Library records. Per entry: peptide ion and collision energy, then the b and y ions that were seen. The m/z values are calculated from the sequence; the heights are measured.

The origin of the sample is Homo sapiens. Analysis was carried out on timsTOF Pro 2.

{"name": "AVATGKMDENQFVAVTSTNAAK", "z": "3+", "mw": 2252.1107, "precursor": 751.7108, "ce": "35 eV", "mz": [242.1499, 289.1870, 330.1809, 396.2165, 481.2693, 504.2776, 509.2371, 528.3140, 573.2664, 591.3097, 646.8006, 659.3545, 692.3574, 696.3348, 731.8534, 791.4258, 831.9114, 862.4629, 903.4241, 961.5313, 1006.4913, 1017.4670, 1018.4913, 1042.0099, 1108.5997, 1145.5255, 1292.5940], "I": [14, 10, 2, 11, 23, 16, 16, 13, 37, 6, 32, 12, 54, 38, 16, 83, 17, 100, 15, 28, 6, 21, 9, 23, 10, 26, 18], "ann": ["b3", "y3", "b7++", "y8++", "y10++", "y5", "b10++", "b6", "b11++", "y6", "b12++", "b7", "y7", "b13++", "b14++", "y8", "b16++", "y9", "b9", "y10", "y19++", "b10", "b20++", "y20++", "y11", "b11", "b12"]}

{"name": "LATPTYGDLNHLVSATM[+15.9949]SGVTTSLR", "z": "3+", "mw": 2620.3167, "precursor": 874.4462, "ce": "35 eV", "mz": [286.1761, 288.2030, 375.2350, 476.2827, 484.2475, 484.2766, 534.7714, 570.2899, 577.3304, 613.8059, 647.3399, 648.8328, 663.3401, 676.3988, 698.3670, 704.3614, 719.8821, 733.4203, 741.8830, 777.4016, 788.4116, 819.3883, 820.4523, 827.9254, 845.4330, 901.4431, 901.9751, 932.4724, 944.9591, 959.4886, 967.4877, 973.4698, 987.9993, 1023.0040, 1068.5354, 1069.5310, 1073.5278, 1120.0548, 1124.0518, 1139.5725, 1167.5677, 1168.5812, 1183.5742, 1219.1050, 1224.1097, 1226.6045, 1254.6235, 1325.6730, 1395.7267, 1438.7570], "I": [69, 33, 37, 47, 23, 36, 29, 32, 38, 37, 27, 40, 39, 24, 78, 23, 55, 19, 33, 34, 26, 26, 74, 43, 52, 25, 29, 28, 32, 6, 37, 26, 51, 35, 43, 35, 28, 26, 38, 11, 13, 100, 19, 44, 14, 5, 21, 15, 15, 11], "ann": ["b3", "y2", "y3", "y4", "y9++", "b5", "y10++", "y11++", "y5", "y12++", "b6", "b12++", "y13++", "y6", "b13++", "b7", "y14++", "y7", "b14++", "b15++", "y15++", "b8", "y8", "b16++", "y16++", "b17++", "y17++", "b9", "b18++", "y18++", "y9", "b19++", "y19++", "b20++", "y10", "y20++", "b21++", "y21++", "b22++", "y11", "b23++", "y22++", "b11", "y23++", "b24++", "y12", "y24++", "y13", "b13", "y14"]}

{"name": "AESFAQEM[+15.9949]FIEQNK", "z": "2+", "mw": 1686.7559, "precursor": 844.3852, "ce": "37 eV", "mz": [435.1874, 506.2245, 518.2569, 763.3257, 778.4094, 910.3611, 925.4448, 1054.4874, 1057.4296, 1182.5459, 1299.5562], "I": [100, 74, 61, 45, 22, 39, 47, 13, 29, 27, 38], "ann": ["b4", "b5", "y4", "b7", "y6", "b8", "y7", "y8", "b9", "y9", "b11"]}

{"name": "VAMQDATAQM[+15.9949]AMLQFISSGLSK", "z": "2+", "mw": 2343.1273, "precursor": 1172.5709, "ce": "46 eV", "mz": [404.2504, 491.2824, 545.2388, 578.3144, 691.3985, 717.3236, 788.3607, 838.4669, 916.4193, 966.5255, 1063.4547, 1079.6095, 1210.6500, 1506.6749], "I": [72, 86, 68, 31, 100, 75, 37, 66, 62, 89, 80, 51, 34, 63], "ann": ["y4", "y5", "b5", "y6", "y7", "b7", "b8", "y8", "b9", "y9", "b10", "y10", "y11", "b14"]}

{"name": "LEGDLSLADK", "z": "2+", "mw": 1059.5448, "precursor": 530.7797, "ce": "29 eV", "mz": [243.1339, 262.1397, 333.1768, 415.1823, 446.2609, 533.2930, 615.2985, 646.3770, 728.3825, 761.4039, 799.4196, 818.4254, 947.4680], "I": [17, 14, 13, 22, 19, 27, 8, 18, 28, 26, 19, 100, 32], "ann": ["b2", "y2", "y3", "b4", "y4", "y5", "b6", "y6", "b7", "y7", "b8", "y8", "y9"]}

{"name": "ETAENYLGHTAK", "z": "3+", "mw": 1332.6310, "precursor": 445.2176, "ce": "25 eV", "mz": [228.6319, 257.1426, 302.1347, 313.6847, 319.1976, 395.2163, 452.2378, 456.2565, 508.2276, 513.2780, 516.7591, 545.2202, 552.2776, 602.8015, 626.3621, 708.2835, 789.4254, 903.4683, 1032.5109, 1103.5480], "I": [11, 30, 15, 13, 20, 15, 35, 16, 6, 100, 36, 8, 43, 14, 40, 7, 31, 25, 9, 8], "ann": ["y4++", "y5++", "b3", "y6++", "y3", "y7++", "y8++", "y4", "b9++", "y5", "y9++", "b5", "y10++", "y11++", "y6", "b6", "y7", "y8", "y9", "y10"]}

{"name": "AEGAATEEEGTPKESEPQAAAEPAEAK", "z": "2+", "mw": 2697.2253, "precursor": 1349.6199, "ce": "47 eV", "mz": [515.2824, 644.3250, 786.3992, 888.3582, 1616.6923], "I": [100, 71, 23, 13, 12], "ann": ["y5", "y6", "y8", "b9", "b16"]}

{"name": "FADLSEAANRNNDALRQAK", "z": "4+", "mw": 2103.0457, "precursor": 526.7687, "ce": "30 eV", "mz": [334.1397, 343.7190, 346.2085, 447.2238, 502.3096, 650.3475, 685.8660, 686.4308, 721.3846, 785.9059, 801.4577, 829.4219, 879.9295, 885.9639, 943.4774, 943.9588], "I": [12, 32, 31, 68, 26, 29, 31, 24, 62, 61, 27, 100, 14, 28, 39, 30], "ann": ["b3", "y6++", "y3", "b4", "y4", "y11++", "y12++", "y6", "y13++", "y14++", "y7", "y15++", "b16++", "y16++", "y17++", "b17++"]}

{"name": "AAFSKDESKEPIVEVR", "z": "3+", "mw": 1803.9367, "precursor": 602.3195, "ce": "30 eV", "mz": [251.6528, 274.1874, 290.1499, 308.1949, 356.7213, 377.1819, 403.2299, 421.2425, 482.7404, 485.2900, 502.2984, 505.2769, 528.8060, 547.2617, 593.3273, 595.7880, 615.3824, 620.3038, 650.8408, 652.3301, 701.8643, 712.4352, 714.8883, 749.3464, 758.4043, 766.3856, 815.9198, 831.9385, 836.3785, 841.4778, 867.4570, 964.4734, 969.5728, 1056.6047, 1093.5160, 1185.6473, 1300.6743, 1428.7693], "I": [5, 7, 5, 7, 25, 3, 12, 6, 4, 5, 28, 2, 12, 45, 3, 6, 16, 9, 20, 17, 5, 100, 2, 15, 20, 5, 4, 22, 3, 13, 9, 16, 7, 3, 21, 2, 3, 2], "ann": ["y4++", "y2", "b3", "y5++", "y6++", "b4", "y3", "y7++", "b9++", "y8++", "y4", "b5", "y9++", "b10++", "y10++", "b11++", "y5", "b6", "y11++", "b12++", "b13++", "y6", "y12++", "b7", "y13++", "b14++", "b15++", "y14++", "b8", "y7", "y15++", "b9", "y8", "y9", "b10", "y10", "y11", "y12"]}